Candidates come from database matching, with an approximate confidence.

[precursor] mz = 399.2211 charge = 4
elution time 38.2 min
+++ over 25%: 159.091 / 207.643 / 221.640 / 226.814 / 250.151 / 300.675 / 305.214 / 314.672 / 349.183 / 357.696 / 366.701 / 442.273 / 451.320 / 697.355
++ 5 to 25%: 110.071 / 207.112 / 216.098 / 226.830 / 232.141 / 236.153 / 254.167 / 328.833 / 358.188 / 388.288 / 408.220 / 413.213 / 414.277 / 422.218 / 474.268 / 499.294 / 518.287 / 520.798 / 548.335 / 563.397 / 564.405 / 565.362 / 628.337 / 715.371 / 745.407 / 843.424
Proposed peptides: {"[TMTpro]-HGESQWNK[TMTpro]": "99%"}
Mods: a TMTpro tag on the N-terminus and a TMTpro tag on K8
Explained intensity: 65%
Backbone bonds with an ion: 7 of 7
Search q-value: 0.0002
Observed mass: 1592.855 Da
Interpreted peaks: 110.071 imm H, 159.091 imm W, 216.098 internal SQ, 221.640 b1^2, 250.151 b2^2, 305.214 whole tag, 314.672 b3^2, 349.183 b4-18^2, 358.188 b4^2, 413.213 b5-18^2, 414.277 a1, 422.218 b5^2, 442.273 b1, 451.320 y1, 499.294 b2, 548.335 y2-17, 565.362 y2, 628.337 b3, 697.355 b4-18, 715.371 b4, 843.424 b5

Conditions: enzyme=trypsin. Acquired on Orbitrap Fusion Lumos.